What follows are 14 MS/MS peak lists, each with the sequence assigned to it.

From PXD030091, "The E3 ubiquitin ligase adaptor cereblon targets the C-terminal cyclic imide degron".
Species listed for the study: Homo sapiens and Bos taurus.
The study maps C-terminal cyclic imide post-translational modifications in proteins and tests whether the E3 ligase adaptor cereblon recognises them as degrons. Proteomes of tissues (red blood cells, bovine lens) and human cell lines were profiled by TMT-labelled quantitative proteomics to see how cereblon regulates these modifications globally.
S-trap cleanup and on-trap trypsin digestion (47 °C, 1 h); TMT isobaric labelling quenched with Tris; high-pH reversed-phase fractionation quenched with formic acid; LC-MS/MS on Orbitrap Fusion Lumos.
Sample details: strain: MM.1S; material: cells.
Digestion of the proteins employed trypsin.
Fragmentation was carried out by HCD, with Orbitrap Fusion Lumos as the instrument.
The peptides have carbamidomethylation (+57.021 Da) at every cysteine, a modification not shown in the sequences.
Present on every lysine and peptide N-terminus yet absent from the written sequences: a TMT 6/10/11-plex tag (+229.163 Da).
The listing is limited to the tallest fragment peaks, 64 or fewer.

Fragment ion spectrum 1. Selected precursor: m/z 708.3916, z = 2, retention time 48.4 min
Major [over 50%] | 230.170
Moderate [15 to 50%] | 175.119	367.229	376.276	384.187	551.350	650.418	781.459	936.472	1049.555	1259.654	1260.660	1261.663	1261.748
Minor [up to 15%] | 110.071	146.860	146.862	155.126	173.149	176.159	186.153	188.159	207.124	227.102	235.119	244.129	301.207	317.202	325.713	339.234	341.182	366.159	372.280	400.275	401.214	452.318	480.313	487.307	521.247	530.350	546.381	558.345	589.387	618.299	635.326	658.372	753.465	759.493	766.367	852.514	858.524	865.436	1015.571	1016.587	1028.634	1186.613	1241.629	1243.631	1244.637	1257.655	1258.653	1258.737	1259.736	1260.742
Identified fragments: 175.119 -> y1+; 401.214 -> y3+; 635.326 -> y5+; 766.367 -> y6+; 865.436 -> y7+; 936.472 -> y8+; 1049.555 -> y9+; 367.229 -> b1+; 480.313 -> b2+; 551.350 -> b3+; 650.418 -> b4+; 781.459 -> b5+; 1015.571 -> b7+; 384.187 -> y3-NH3+; 521.247 -> y4-NH3+; 618.299 -> y5-NH3+; 339.234 -> a1+; 452.318 -> a2+; 753.465 -> a5+; 366.159 -> MPH internal; 110.071 -> immonium H; 230.170 -> intact tag; 1016.587 -> b7+ 13C
Assignment: HLAVMPHPER
Match confidence: 99%

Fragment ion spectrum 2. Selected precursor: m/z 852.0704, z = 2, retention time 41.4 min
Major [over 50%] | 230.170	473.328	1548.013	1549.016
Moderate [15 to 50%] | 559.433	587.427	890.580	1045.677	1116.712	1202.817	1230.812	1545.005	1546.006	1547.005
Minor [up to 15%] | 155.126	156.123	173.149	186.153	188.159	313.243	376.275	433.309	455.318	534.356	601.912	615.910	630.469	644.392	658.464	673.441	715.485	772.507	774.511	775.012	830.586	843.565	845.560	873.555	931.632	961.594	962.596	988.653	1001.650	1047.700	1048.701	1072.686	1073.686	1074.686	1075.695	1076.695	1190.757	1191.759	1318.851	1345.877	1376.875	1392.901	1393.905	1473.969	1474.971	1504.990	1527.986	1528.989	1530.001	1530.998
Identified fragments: 376.275 -> y1+; 473.328 -> y2+; 830.586 -> y3+; 931.632 -> y4+; 988.653 -> y5+; 1045.677 -> y6+; 1116.712 -> y7+; 587.427 -> b1+; 658.464 -> b2+; 715.485 -> b3+; 772.507 -> b4+; 873.555 -> b5+; 1230.812 -> b6+; 615.910 -> b6++; 455.318 -> y2-H2O+; 559.433 -> a1+; 630.469 -> a2+; 845.560 -> a5+; 1202.817 -> a6+; 230.170 -> intact tag
Assignment: KAGGTKPK
Match confidence: 99%

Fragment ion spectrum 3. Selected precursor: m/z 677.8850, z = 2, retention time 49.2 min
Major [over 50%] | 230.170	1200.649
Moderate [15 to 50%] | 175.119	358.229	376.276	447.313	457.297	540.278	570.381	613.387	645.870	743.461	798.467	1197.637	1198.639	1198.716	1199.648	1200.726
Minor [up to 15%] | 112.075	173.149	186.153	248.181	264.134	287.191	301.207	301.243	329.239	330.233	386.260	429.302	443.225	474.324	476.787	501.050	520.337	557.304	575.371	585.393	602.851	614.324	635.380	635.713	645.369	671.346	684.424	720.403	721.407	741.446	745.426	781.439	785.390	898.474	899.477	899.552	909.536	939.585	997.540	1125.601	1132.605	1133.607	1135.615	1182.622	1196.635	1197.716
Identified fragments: 175.119 -> y1+; 557.304 -> y5+; 614.324 -> y6+; 671.346 -> y7+; 785.390 -> y8+; 898.474 -> y9+; 997.540 -> y10+; 287.191 -> b1+; 358.229 -> b2+; 457.297 -> b3+; 570.381 -> b4+; 684.424 -> b5+; 741.446 -> b6+; 798.467 -> b7+; 443.225 -> y4-NH3+; 540.278 -> y5-NH3+; 781.439 -> b7-NH3+; 330.233 -> a2+; 429.302 -> a3+; 230.170 -> intact tag; 899.477 -> y9+ 13C
Assignment: GAVLNGGPPSTR
Match confidence: 99%

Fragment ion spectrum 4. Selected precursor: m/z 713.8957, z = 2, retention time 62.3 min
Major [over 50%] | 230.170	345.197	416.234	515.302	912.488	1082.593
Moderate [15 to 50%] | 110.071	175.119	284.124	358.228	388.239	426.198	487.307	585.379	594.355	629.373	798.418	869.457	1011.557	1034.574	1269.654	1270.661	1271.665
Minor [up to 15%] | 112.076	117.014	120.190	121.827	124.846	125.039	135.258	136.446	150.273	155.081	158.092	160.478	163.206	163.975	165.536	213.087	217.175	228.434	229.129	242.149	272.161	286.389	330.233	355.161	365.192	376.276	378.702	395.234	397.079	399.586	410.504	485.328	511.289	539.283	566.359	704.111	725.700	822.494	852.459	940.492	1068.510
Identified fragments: 175.119 -> y1+; 629.373 -> y6+; 912.488 -> y9+; 1011.557 -> y10+; 1082.593 -> y11+; 345.197 -> b1+; 416.234 -> b2+; 515.302 -> b3+; 798.418 -> b6+; 869.457 -> b7+; 940.492 -> b8+; 158.092 -> y1-NH3+; 229.129 -> y2-NH3+; 388.239 -> a2+; 155.081 -> PG internal; 242.149 -> LQ internal; 284.124 -> PGE internal; 355.161 -> PGEA internal; 426.198 -> PGEAA internal; 539.283 -> PGEAAL internal; 230.170 -> intact tag
Assignment: DAVPGEAALQAR
Match confidence: 99%

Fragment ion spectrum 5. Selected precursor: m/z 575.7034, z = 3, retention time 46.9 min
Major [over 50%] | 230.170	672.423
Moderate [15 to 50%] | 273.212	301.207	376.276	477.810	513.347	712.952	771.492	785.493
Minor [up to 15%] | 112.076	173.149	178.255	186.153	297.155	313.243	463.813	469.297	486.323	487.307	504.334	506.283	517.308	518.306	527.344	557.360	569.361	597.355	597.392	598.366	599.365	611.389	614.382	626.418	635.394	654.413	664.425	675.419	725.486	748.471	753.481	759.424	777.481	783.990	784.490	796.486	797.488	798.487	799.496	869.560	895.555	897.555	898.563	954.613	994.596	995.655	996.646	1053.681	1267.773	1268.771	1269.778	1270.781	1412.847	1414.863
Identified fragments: 376.276 -> y1+; 504.334 -> y2+; 672.423 -> y4+; 771.492 -> y5+; 664.425 -> y8++; 712.952 -> y9++; 301.207 -> b1+; 469.297 -> b3+; 597.355 -> b4+; 954.613 -> b5+; 477.810 -> b5++; 1053.681 -> b6+; 527.344 -> b6++; 611.389 -> b8++; 675.419 -> b9++; 486.323 -> y2-H2O+; 487.307 -> y2-NH3+; 557.360 -> y3-H2O+; 654.413 -> y4-H2O+; 273.212 -> a1+; 569.361 -> a4+; 297.155 -> PAQ internal; 753.481 -> PAQKV internal; 230.170 -> intact tag; 598.366 -> b4+ 13C
Assignment: APAQKVPAQK
Match confidence: 99%

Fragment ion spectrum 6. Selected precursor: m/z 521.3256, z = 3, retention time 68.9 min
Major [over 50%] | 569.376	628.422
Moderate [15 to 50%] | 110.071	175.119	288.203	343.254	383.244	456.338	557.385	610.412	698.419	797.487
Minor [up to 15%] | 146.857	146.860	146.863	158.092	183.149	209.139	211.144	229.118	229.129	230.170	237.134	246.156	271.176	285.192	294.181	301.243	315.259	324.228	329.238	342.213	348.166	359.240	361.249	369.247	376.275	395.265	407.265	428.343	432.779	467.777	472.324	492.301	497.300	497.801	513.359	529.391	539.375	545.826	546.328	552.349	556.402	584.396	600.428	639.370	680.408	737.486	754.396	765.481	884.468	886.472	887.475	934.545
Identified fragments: 175.119 -> y1+; 246.156 -> y2+; 359.240 -> y3+; 472.324 -> y4+; 569.376 -> y5+; 285.192 -> y5++; 698.419 -> y6+; 797.487 -> y7+; 934.545 -> y8+; 467.777 -> y8++; 343.254 -> b1+; 456.338 -> b2+; 557.385 -> b3+; 628.422 -> b4+; 765.481 -> b5+; 383.244 -> b5++; 432.779 -> b6++; 497.300 -> b7++; 545.826 -> b8++; 158.092 -> y1-NH3+; 229.129 -> y2-NH3+; 342.213 -> y3-NH3+; 552.349 -> y5-NH3+; 680.408 -> y6-H2O+; 539.375 -> b3-H2O+; 610.412 -> b4-H2O+; 315.259 -> a1+; 428.343 -> a2+; 529.391 -> a3+; 600.428 -> a4+; 737.486 -> a5+; 183.149 -> PL-CO internal; 209.139 -> HV-CO internal; 211.144 -> PL internal; 229.118 -> VE internal; 237.134 -> HV internal; 324.228 -> PLL internal; 395.265 -> PLLA internal; 110.071 -> immonium H; 230.170 -> intact tag; 497.801 -> b7++ 13C; 546.328 -> b8++ 13C
Assignment: LITAHVEPLLAR
Match confidence: 99%

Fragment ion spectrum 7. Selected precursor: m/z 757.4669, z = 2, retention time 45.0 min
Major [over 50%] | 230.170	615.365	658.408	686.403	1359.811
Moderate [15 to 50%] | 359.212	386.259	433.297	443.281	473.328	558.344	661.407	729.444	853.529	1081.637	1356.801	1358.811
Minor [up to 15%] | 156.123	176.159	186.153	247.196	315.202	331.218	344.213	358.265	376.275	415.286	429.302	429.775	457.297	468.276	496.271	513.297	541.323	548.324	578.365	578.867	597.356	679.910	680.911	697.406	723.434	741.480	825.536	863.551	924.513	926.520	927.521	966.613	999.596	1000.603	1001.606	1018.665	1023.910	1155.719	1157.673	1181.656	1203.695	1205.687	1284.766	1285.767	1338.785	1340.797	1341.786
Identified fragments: 376.275 -> y1+; 433.297 -> y2+; 548.324 -> y3+; 661.407 -> y4+; 1018.665 -> y5+; 1155.719 -> y6+; 578.365 -> y6++; 359.212 -> b1+; 496.271 -> b2+; 853.529 -> b3+; 966.613 -> b4+; 1081.637 -> b5+; 541.323 -> b5++; 358.265 -> y1-H2O+; 415.286 -> y2-H2O+; 468.276 -> a2+; 825.536 -> a3+; 723.434 -> HKLD internal; 230.170 -> intact tag
Assignment: EHKLDGK
Match confidence: 99%

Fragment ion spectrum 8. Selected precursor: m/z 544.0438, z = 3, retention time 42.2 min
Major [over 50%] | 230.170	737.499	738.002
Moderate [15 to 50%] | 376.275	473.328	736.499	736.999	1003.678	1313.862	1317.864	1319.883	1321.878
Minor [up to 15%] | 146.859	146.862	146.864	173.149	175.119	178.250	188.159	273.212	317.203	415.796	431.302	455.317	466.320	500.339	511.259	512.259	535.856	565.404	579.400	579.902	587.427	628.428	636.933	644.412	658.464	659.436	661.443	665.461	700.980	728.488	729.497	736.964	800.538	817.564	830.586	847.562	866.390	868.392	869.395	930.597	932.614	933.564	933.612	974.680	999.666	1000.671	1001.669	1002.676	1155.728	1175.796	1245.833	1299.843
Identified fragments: 376.275 -> y1+; 473.328 -> y2+; 830.586 -> y3+; 415.796 -> y3++; 665.461 -> y6++; 658.464 -> b2+; 729.497 -> b3+; 800.538 -> b4+; 579.400 -> b5++; 455.317 -> y2-H2O+; 273.212 -> a1+; 230.170 -> intact tag; 579.902 -> b5++ 13C
Assignment: AKAAKPK
Match confidence: 90%

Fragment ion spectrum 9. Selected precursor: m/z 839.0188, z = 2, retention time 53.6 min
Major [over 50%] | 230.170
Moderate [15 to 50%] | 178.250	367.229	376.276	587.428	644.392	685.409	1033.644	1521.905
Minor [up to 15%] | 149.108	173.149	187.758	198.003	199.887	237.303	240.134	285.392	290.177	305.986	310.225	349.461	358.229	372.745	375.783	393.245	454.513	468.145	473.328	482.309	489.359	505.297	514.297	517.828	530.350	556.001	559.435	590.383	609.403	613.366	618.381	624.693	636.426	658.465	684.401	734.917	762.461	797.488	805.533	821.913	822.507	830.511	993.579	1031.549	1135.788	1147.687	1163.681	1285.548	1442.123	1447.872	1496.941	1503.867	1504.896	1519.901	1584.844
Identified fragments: 376.276 -> y1+; 473.328 -> y2+; 530.350 -> y3+; 644.392 -> y4+; 587.428 -> b1+; 658.465 -> b2+; 805.533 -> b3+; 1033.644 -> b5+; 1147.687 -> b6+; 559.435 -> a1+; 830.511 -> precursor-NH3++; 230.170 -> intact tag
Assignment: KAFLDNGPK
Match confidence: 99%

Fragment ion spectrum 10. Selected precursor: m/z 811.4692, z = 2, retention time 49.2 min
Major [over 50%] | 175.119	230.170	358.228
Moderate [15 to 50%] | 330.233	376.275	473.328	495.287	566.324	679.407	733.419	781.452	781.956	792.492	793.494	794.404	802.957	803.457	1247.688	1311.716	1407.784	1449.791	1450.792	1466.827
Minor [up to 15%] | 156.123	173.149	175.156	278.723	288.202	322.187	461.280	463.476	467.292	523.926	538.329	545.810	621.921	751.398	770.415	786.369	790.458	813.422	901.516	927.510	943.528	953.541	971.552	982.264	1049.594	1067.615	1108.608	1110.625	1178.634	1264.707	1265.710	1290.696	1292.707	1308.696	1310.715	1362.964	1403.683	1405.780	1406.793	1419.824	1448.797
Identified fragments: 175.119 -> y1+; 943.528 -> y7+; 1264.707 -> y10+; 358.228 -> b1+; 495.287 -> b2+; 566.324 -> b3+; 679.407 -> b4+; 792.492 -> b5+; 1049.594 -> b7+; 1178.634 -> b8+; 813.422 -> y6-NH3+; 1110.625 -> y9-NH3+; 1247.688 -> y10-NH3+; 330.233 -> a1+; 467.292 -> a2+; 538.329 -> a3+; 802.957 -> precursor-NH3++; 322.187 -> HAL internal; 230.170 -> intact tag; 803.457 -> precursor-NH3++ 13C; 1265.710 -> y10+ 13C
Assignment: QHALLQEELRR
Match confidence: 99%

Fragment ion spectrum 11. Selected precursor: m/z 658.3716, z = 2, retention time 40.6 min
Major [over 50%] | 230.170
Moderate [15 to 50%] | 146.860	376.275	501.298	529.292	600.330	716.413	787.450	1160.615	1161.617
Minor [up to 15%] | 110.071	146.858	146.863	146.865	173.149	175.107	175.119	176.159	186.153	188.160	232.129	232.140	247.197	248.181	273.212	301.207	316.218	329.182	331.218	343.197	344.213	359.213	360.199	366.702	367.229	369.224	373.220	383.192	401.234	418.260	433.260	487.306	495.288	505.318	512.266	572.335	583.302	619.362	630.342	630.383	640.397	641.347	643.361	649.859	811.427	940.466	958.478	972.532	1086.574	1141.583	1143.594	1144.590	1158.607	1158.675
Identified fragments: 376.275 -> y1+; 505.318 -> y2+; 619.362 -> y3+; 716.413 -> y4+; 787.450 -> y5+; 972.532 -> y7+; 344.213 -> b1+; 401.234 -> b2+; 529.292 -> b3+; 600.330 -> b4+; 811.427 -> b6+; 940.466 -> b7+; 487.306 -> y2-H2O+; 512.266 -> b3-NH3+; 583.302 -> b4-NH3+; 316.218 -> a1+; 501.298 -> a3+; 572.335 -> a4+; 649.859 -> precursor-NH3++; 230.170 -> intact tag
Assignment: NGQAPNEK
Match confidence: 99%

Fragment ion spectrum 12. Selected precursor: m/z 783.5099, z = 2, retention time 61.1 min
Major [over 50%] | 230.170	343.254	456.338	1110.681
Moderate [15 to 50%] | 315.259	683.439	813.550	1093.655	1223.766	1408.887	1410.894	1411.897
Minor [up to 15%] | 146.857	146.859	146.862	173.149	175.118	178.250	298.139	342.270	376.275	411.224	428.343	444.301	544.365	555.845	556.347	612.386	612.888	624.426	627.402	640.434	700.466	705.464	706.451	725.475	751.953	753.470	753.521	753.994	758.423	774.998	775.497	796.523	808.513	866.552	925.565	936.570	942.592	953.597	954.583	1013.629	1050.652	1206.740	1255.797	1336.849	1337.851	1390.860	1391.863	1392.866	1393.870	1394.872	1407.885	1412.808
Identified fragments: 175.118 -> y1+; 700.466 -> y4+; 813.550 -> y5+; 942.592 -> y6+; 1013.629 -> y7+; 1110.681 -> y8+; 555.845 -> y8++; 1223.766 -> y9+; 612.386 -> y9++; 343.254 -> b1+; 456.338 -> b2+; 624.426 -> b4+; 753.470 -> b5+; 866.552 -> b6+; 683.439 -> y4-NH3+; 796.523 -> y5-NH3+; 925.565 -> y6-NH3+; 1093.655 -> y8-NH3+; 1206.740 -> y9-NH3+; 315.259 -> a1+; 428.343 -> a2+; 725.475 -> a5+; 774.998 -> precursor-NH3++; 298.139 -> PAE internal; 411.224 -> LPAE internal; 230.170 -> intact tag; 556.347 -> y8++ 13C; 612.888 -> y9++ 13C; 775.497 -> precursor-NH3++ 13C
Assignment: LLPAELPAKR
Match confidence: 99%

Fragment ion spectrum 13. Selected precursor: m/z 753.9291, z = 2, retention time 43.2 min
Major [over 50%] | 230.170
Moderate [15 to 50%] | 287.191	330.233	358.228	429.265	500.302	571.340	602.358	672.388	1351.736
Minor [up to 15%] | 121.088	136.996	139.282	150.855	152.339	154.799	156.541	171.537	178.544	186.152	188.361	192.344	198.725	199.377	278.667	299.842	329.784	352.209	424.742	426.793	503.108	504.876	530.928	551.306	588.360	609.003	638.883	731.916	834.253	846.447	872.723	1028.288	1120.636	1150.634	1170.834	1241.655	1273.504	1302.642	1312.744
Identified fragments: 287.191 -> b1+; 358.228 -> b2+; 429.265 -> b3+; 500.302 -> b4+; 571.340 -> b5+; 672.388 -> b6+; 846.447 -> b8+; 602.358 -> b9++; 330.233 -> a2+; 230.170 -> intact tag
Assignment: GAAAATSSKTPS
Match confidence: 99%

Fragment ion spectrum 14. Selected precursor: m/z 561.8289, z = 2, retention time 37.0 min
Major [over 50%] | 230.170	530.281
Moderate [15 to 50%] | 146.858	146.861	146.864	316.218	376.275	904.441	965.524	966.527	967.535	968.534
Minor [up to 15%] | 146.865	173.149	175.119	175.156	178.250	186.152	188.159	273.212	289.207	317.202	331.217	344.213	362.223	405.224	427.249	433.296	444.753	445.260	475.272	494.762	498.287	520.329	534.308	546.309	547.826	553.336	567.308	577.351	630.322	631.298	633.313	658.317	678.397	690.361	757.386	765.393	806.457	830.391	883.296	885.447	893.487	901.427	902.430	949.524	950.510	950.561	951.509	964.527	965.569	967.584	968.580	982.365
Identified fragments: 376.275 -> y1+; 433.296 -> y2+; 520.329 -> y3+; 577.351 -> y4+; 678.397 -> y5+; 806.457 -> y6+; 317.202 -> b1+; 445.260 -> b2+; 546.309 -> b3+; 690.361 -> b5+; 427.249 -> b2-H2O+; 289.207 -> a1+; 230.170 -> intact tag
Assignment: SQTGSGK
Match confidence: 90%